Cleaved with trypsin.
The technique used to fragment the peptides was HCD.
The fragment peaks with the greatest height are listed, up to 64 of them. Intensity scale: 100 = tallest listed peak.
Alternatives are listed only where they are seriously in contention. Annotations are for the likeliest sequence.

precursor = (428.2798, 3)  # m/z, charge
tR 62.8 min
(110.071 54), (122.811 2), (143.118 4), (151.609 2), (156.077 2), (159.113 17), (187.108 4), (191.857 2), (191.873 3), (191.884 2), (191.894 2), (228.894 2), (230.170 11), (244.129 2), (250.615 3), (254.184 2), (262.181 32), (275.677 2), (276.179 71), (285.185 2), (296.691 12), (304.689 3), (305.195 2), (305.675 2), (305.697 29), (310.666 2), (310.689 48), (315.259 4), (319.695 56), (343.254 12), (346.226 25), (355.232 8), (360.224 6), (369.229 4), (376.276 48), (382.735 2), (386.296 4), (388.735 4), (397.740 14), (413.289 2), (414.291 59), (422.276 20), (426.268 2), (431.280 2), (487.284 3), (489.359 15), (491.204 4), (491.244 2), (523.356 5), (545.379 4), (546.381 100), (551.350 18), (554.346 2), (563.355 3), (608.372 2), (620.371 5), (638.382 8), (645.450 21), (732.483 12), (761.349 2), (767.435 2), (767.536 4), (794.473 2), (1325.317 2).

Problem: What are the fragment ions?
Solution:
376.276 y1 +K[TMT6plex]
489.359 y2 +I
546.381 y3 +G
645.450 y4 +V
732.483 y5 +S
343.254 b1 +[TMT6plex]-L
414.291 b2 +A
551.350 b3 +H
276.179 b3^2
638.382 b4 +S
319.695 b4^2
369.229 b5^2 +V
794.473 b6 +G
397.740 b6^2
426.268 y6-H2O^2
620.371 b4-H2O
310.689 b4-H2O^2
360.224 b5-H2O^2
388.735 b6-H2O^2
315.259 a1
386.296 a2
523.356 a3
422.276 precursor-H2O^3
159.113 int(SV-CO)
187.108 int(SV)
244.129 int(SVG)
110.071 immonium H
230.170 intact tag

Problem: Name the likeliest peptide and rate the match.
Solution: [TMT6plex]-LAHSVGIK[TMT6plex]
Estimated probability: 0.99
Not ruled out: none close

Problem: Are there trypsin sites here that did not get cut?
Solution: The peptide contains none.